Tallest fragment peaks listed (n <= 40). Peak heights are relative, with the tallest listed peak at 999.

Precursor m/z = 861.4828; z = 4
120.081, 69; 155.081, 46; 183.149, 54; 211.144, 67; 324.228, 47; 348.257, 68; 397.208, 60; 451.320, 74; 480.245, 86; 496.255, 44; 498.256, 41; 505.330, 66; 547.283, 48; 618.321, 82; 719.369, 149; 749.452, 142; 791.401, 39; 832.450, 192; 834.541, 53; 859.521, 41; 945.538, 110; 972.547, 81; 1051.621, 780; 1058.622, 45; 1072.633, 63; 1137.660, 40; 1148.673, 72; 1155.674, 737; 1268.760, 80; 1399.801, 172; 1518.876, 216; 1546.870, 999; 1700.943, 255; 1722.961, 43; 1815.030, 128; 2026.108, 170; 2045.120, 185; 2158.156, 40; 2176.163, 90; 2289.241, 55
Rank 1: (tmtpro)-C(cam)GPK(tmtpro)PPPGFPGLETMLPLLLTAVSEGR (99%)
Formula: C144[13C]14H258N34[15N]4O42S2 | Organism: Rattus norvegicus | Observed mass: 3441.902 Da | Residues the ladder does not order: C1-K4, P6-G8, P10-G11, L12-M15, V23-R27
Marked peaks: 120.081 is immonium F; 155.081 is int GP; 183.149 is int LP-CO; 211.144 is int LP; 324.228 is int LPL; 397.208 is int PGLE; 496.255 is int PPPGF; 498.256 is int PGLET; 547.283 is y5; 618.321 is y6; 719.369 is y7; 832.450 is y8; 945.538 is y9; 1051.621 is b4; 1058.622 is y10; 1137.660 is y11-H2O; 1148.673 is b5; 1155.674 is y11; 1268.760 is y12; 1399.801 is b8; 1518.876 is a9; 1546.870 is b9; 1700.943 is b11; 2026.108 is b14-H2O

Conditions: The sample was sourced from Rattus norvegicus. Sample details: material: hippocampus; time: aged (70 weeks old at start); tmt mix: ethanol gavage and water gavage rats; fraction: 1. The digest was prepared with trypsin. MS used: Q Exactive HF.